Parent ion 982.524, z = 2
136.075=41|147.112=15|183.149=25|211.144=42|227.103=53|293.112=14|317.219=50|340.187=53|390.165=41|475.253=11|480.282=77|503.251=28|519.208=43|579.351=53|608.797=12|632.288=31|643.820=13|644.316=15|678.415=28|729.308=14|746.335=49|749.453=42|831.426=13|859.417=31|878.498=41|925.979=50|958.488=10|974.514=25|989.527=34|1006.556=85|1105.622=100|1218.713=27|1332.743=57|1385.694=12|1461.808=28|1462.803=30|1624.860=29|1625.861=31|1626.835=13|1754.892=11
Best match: LPEYENLVQEAVVYGIK
ID confidence: very high
Could also be: none in contention
Mods: none
Bonds covered: 15 of 16
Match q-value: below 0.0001
Protein: Transaldolase (NEZAVI_LOCUS4830, A0A9P0H0C2)
Protein positions: 47-63
Observed mass: 1963.033 Da
Order not shown by the fragments: G15-I16
Ions assigned:
| m/z | ion |
|---|---|
| 1105.622 | y10 |
| 1006.556 | y9 |
| 480.282 | y4 |
| 1332.743 | y12 |
| 579.351 | y5 |
| 227.103 | internal PE |
| 340.187 | b3 |
| 925.979 | y16++ |
| 317.219 | y3 |
| 746.335 | b6 |
| 519.208 | internal PEYE |
| 211.144 | b2 |
| 749.453 | y7 |
| 878.498 | y8 |
| 390.165 | internal PEY |
| 136.075 | immonium Y |
| 989.527 | y9-NH3 |
| 1625.861 | y14 M+1 |
| 632.288 | b5 |
| 859.417 | b7 |
| 1462.803 | y13 M+1 |
| 1624.860 | y14 |
| 678.415 | y6 |
| 1461.808 | y13 |
| 503.251 | b4 |
| 1218.713 | y11 |
| 183.149 | a2 |
| 147.112 | y1 |
| 293.112 | internal EY |
| 729.308 | b6-NH3 |
| 831.426 | a7 |
| 1385.694 | b12 |
| 475.253 | a4 |
| 958.488 | b8 |

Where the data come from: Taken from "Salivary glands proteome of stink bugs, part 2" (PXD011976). Organism: Nezara viridula. Sample conditions: material: salivary glands; sex and stage: mature female; extract: soluble protein extract, trypsin digest. Proteins were subjected to digestion with trypsin. Spectra from Q Exactive Plus.